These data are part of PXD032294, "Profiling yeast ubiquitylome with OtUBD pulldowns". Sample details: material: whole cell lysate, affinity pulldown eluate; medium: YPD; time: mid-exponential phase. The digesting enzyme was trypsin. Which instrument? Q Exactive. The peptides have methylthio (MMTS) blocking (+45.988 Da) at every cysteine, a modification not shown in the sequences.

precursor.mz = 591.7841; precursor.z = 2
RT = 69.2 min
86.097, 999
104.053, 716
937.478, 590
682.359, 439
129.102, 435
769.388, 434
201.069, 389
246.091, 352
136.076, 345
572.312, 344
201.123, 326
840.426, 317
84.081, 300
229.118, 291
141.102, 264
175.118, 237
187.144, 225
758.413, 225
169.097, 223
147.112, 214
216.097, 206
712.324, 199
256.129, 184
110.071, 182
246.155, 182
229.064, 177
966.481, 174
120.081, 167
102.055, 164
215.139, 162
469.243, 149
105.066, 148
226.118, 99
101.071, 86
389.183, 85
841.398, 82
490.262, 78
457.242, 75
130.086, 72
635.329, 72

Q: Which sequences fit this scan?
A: MNPASPQYFK (confidence 0.99)

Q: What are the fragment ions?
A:
84.08  immonium K-NH3
101.07  immonium Q
104.05  immonium M
120.08  immonium F
129.10  y1-H2O
130.09  y1-NH3
136.08  immonium Y
147.11  y1
229.06  b2-NH3
246.09  b2
256.13  internal-PAS
389.18  internal-PQY
457.24  y3
469.24  y8(2+)
682.36  y5
769.39  y6
840.43  y7
937.48  y8

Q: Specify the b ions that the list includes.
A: b2.

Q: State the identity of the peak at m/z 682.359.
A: m/z 682.359 = y5; the last 5 residues (PQYFK), charge 1+.

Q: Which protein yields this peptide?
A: E3 ubiquitin-protein ligase HEL2 (HEL2, Q05580), residues 255 to 264.